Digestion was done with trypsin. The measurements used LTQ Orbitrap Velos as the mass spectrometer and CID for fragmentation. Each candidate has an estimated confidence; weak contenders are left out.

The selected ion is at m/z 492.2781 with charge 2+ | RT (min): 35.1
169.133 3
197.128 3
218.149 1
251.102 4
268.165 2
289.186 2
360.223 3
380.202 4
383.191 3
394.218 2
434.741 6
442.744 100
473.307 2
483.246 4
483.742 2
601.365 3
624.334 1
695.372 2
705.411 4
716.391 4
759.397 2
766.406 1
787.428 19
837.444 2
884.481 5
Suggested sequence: VPADQIAAAK, probability 0.50 / VPADQLAAAK, probability 0.50
Mass alone cannot separate the I and L versions.
Precursor neutral mass: 982.542 Da
Peak identities under the best match:
169.133 3 a2
197.128 3 b2
218.149 1 y2
251.102 4 none
268.165 2 b3
289.186 2 y3
360.223 3 y4
380.202 4 none
383.191 3 b4
394.218 2 y8(2+)
434.741 6 none
442.744 100 y9(2+)
473.307 2 y5
483.246 4 none
483.742 2 none
601.365 3 y6
624.334 1 b6
695.372 2 b7
705.411 4 none
716.391 4 y7
759.397 2 none
766.406 1 b8
787.428 19 y8
837.444 2 b9
884.481 5 y9